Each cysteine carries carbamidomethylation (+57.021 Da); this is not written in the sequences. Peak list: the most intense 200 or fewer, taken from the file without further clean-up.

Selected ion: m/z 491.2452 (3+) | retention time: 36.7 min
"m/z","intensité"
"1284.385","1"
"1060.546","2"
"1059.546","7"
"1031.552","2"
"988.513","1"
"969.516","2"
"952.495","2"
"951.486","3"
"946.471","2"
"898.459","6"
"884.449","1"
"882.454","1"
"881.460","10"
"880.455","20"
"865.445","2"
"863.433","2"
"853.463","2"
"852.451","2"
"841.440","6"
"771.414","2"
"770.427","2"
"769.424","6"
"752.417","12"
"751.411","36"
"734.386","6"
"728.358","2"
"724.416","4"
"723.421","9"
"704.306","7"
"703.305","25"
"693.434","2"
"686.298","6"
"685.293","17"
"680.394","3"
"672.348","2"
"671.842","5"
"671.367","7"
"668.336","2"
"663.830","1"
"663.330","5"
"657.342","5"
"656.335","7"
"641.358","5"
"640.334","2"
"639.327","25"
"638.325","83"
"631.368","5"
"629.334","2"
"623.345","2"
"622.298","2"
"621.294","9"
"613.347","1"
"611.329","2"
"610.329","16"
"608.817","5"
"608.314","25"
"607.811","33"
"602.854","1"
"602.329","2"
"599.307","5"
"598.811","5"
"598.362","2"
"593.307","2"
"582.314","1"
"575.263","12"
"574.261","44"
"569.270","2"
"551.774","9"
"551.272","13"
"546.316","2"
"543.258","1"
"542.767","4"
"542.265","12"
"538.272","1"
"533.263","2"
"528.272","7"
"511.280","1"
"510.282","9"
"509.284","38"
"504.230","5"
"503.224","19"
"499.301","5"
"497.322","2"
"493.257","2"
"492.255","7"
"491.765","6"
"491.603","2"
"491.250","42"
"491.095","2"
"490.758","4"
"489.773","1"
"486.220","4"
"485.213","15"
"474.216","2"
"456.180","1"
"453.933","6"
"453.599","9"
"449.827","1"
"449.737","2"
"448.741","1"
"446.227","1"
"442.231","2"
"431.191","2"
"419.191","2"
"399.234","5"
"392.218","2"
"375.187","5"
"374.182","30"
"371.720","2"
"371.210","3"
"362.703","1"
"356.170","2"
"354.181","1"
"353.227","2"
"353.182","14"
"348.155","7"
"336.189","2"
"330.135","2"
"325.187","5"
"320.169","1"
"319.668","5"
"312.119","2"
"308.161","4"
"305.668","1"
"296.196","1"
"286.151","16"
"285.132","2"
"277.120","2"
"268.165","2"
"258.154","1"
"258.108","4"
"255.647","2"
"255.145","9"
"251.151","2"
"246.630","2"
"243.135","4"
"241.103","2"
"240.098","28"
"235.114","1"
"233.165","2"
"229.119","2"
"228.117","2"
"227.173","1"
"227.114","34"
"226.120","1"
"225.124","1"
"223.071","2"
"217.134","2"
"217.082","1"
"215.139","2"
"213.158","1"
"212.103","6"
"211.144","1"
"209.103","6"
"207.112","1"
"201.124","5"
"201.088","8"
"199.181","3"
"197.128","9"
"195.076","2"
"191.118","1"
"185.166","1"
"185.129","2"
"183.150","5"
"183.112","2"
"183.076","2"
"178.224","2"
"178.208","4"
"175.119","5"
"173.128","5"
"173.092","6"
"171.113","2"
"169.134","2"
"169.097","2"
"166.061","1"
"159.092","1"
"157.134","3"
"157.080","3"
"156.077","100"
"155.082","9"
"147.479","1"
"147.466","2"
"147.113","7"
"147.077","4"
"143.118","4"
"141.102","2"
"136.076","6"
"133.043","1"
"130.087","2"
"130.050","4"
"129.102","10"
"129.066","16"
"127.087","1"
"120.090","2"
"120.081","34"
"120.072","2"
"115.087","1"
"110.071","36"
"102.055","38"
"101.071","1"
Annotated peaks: 101.071 imm(Q), 102.055 a1, 110.071 imm(H), 120.081 imm(F), 156.077 y1, 157.080 y1 iso1, 173.092 int EA-CO, 183.076 int EA-H2O, 201.088 int EA, 209.103 y2-H2O, 215.139 int EL-CO, 225.124 int EL-H2O, 227.114 y2, 228.117 y2 iso1, 240.098 b2-H2O, 241.103 b2-H2O iso1, 243.135 int EL, 255.145 b4-H2O++, 255.647 b4-H2O++ iso1, 258.108 b2, 258.154 int RE-CO, 277.120 int EF, 286.151 int RE, 312.119 int EAE-H2O, 319.668 b5-H2O++, 320.169 b5-H2O++ iso1, 330.135 int EAE, 348.155 int AEF, 353.182 b3-H2O, 354.181 b3-H2O iso1, 356.170 y3-H2O, 374.182 y3, 375.187 y3 iso1, 399.234 int LRE, 419.191 int AEFA, 449.737 b7++, 485.213 y4-H2O, 486.220 y4-H2O iso1, 491.250 precursor+++, 503.224 y4, 504.230 y4 iso1, 509.284 b4-H2O, 510.282 b4-H2O iso1, 511.280 b4-H2O iso2, 528.272 int RELE, 542.265 y9-H2O++, 542.767 y9-H2O++ iso1, 551.272 y9++, 551.774 y9++ iso1, 574.261 y5, 575.263 y5 iso1, 598.811 y10-H2O++, 599.307 y10-H2O++ iso1, 607.811 y10++, 608.314 y10++ iso1, 608.817 y10++ iso2, 638.325 b5-H2O, 639.327 b5-H2O iso1, 640.334 b5-H2O iso2, 656.335 b5, 657.342 b5 iso1, 663.330 y11-NH3++, 663.830 y11-NH3++ iso1, 671.842 y11++, 672.348 y11++ iso1, 685.293 y6-H2O, 686.298 y6-H2O iso1, 703.305 y6, 704.306 y6 iso1, 751.411 b6-H2O, 752.417 b6-H2O iso1, 769.424 b6, 770.427 b6 iso1, 880.455 b7-H2O, 881.460 b7-H2O iso1, 882.454 b7-H2O iso2, 898.459 b7, 951.486 b8-H2O, 952.495 b8-H2O iso1
Ranked matches: {"EQLRELEAEFAH": "tentative", "EQIRELEAEFAH": "tentative"}

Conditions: Sample details: run type: standard; material: synthetic tryptic peptide pool. The instrument was Orbitrap Fusion ETD, and the fragmentation method was HCD. Material: synthetic peptides.